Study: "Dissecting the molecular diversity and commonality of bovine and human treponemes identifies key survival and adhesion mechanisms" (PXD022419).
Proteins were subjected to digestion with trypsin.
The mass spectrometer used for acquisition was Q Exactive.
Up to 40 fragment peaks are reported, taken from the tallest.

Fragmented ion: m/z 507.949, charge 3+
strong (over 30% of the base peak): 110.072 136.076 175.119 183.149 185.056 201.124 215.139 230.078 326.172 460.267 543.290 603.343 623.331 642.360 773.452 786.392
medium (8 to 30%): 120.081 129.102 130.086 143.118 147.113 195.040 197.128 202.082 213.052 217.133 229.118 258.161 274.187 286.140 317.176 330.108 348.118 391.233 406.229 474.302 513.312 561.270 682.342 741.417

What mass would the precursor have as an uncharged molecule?
The value is 1520.825 Da, the product of (m/z − 1.00728) and 3.

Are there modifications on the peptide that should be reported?
None to report.

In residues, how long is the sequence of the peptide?
Residue count: 15.

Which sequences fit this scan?
PLDLGADVVVHSATK
Certainty: firm
Other contenders: none close

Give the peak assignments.
ion	m/z
H immonium	110.072
y1-H2O	129.102
y1-NH3	130.086
y1	147.113
a2	183.149
DLG internal	286.140
b3	326.172
y4	406.229
y5	543.290
y6	642.360
b7	682.342
y7	741.417

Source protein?
L-methionine gamma-lyase (megL, S5ZP67, Treponema pedis), residues 202 to 216.

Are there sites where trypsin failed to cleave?
No.